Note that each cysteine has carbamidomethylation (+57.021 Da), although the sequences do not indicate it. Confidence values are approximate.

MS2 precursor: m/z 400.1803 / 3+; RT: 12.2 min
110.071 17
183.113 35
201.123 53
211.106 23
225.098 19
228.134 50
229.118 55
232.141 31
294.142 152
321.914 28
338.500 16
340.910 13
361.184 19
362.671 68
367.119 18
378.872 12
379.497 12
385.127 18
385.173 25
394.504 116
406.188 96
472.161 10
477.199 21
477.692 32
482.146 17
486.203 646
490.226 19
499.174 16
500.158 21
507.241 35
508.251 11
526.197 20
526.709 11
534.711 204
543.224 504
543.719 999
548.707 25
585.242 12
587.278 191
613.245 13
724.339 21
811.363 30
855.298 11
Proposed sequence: LNCSHPEEGR
Assignment confidence: 99%
PTMs: only the fixed ones
Chemical formula: C47H75N17O18S
Intensity explained: 62%
Annotated peaks:
immonium H: 110.071
b2-NH3: 211.106
int SH: 225.098
b2: 228.134
y2: 232.141
y5++: 294.142
y3: 361.184
y6++: 362.671
int CSH-H2O: 367.119
int CSH: 385.127
prec-NH3+++: 394.504
y7++: 406.188
y8-H2O++: 477.199
y8-NH3++: 477.692
y8++: 486.203
y4: 490.226
int NCSH: 499.174
y9-NH3++: 534.711
y9++: 543.224
y5: 587.278
y6: 724.339
y7: 811.363

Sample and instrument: Conditions of this sample: run type: standard. Fragmented using HCD. The peptides are synthetic standards.